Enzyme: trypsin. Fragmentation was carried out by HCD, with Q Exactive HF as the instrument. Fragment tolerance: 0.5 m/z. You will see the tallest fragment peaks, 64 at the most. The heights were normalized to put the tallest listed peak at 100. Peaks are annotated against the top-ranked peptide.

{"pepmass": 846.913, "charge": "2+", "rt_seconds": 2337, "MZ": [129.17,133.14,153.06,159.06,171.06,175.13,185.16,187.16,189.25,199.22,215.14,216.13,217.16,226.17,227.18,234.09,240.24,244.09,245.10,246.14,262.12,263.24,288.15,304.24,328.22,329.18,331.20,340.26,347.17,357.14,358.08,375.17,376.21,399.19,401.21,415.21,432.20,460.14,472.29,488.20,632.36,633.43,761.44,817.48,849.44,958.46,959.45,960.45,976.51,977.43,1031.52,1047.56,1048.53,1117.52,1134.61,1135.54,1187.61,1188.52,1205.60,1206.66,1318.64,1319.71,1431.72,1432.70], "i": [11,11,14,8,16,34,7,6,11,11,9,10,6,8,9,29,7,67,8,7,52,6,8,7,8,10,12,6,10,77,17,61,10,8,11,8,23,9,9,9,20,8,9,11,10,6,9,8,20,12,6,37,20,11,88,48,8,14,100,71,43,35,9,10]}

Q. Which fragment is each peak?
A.
y(1)	175.13
y(2)	304.24
y(3)	432.20
y(5)	632.36
y(6)	761.44
y(8)	976.51
y(9)	1047.56
y(10)	1134.61
y(11)	1205.60
y(12)	1318.64
y(13)	1431.72
b(2)	262.12
b(3)	375.17
b(4)	488.20
y(3)-NH3	415.21
y(8)-H2O	958.46
y(8)-NH3	959.45
y(10)-NH3	1117.52
y(11)-H2O	1187.61
y(11)-NH3	1188.52
b(2)-H2O	244.09
b(3)-H2O	357.14
a(1)	133.14
a(2)	234.09
a(3)	347.17
a(8)	817.48
b(3)-H2O isotope	358.08
b(3) isotope	376.21
y(5) isotope	633.43
y(8) isotope	977.43
y(9) isotope	1048.53
y(10) isotope	1135.54
y(11) isotope	1206.66
y(12) isotope	1319.71
y(13) isotope	1432.70

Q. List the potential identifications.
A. C(+57.02)TLLASAQSEAEKER
Certainty: near certain, 99%

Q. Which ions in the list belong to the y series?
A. y1, y2, y3, y5, y6, y8, y9, y10, y11, y12 and y13.

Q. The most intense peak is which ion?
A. You are looking at y(11) at m/z 1205.60, which corresponds to the last 11 residues (ASAQSEAEKER), charge 1+.

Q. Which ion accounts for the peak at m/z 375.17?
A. The peak at m/z 375.17 is the ion b(3), which here means the first 3 residues (CTL), charge 1+.

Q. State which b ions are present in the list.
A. b2, b3 and b4.